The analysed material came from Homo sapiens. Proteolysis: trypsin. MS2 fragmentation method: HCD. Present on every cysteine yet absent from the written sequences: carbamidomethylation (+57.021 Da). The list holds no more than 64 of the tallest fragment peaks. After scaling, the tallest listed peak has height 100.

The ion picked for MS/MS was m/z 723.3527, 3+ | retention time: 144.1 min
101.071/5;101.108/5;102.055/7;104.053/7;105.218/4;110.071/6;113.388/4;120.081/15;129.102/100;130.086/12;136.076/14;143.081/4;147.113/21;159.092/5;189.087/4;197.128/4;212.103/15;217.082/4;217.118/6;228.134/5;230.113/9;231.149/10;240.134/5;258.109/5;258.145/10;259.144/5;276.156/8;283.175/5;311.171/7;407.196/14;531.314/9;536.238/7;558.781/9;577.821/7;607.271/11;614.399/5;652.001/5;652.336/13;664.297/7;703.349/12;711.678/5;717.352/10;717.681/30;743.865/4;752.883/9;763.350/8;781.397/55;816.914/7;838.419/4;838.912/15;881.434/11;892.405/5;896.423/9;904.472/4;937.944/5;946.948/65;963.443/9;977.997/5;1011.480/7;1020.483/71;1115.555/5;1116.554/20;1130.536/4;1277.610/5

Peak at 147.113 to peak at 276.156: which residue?
The residue mass of glutamate (E) is 129.043, which matches the gap of 129.043.

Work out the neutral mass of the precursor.
From (m/z − 1.00728) × 3 we get 2167.036 Da.

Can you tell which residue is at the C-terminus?
Lysine (K)

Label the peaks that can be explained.
147.113,y1
276.156,y2
407.196,y3
536.238,y4
664.297,y5
892.405,y7
963.443,y8
781.397,y13^2
838.912,y14^2
896.423,y15^2
1020.483,y17^2
607.271,b5
703.349,b12^2
752.883,b13^2
816.914,b14^2
881.434,b15^2
946.948,b16^2
1011.480,b17^2
129.102,y1-H2O
130.086,y1-NH3
258.145,y2-H2O
259.144,b2-NH3
937.944,b16-H2O^2
101.108,a1
717.352,p-H2O^3
717.681,p-NH3^3
189.087,int TD-CO
217.082,int TD
228.134,int VQ
230.113,int QE-CO
258.109,int QE
101.071,Q immonium
102.055,E immonium
104.053,M immonium
120.081,F immonium

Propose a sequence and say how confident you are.
KFTDDLRESIAEVQEMEK
Chance of being right: 0.99
Lower-ranked matches: nothing close

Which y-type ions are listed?
y1, y2, y3, y4, y5, y7, y8, y13, y14, y15 and y17.

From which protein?
IQ motif and SEC7 domain-containing protein 1 (IQSEC1, Q6DN90), residues 852 to 869.

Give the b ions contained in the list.
b5, b12, b13, b14, b15, b16 and b17.

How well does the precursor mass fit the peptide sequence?
We calculate m/z 723.3562, so the error is -4.8 ppm.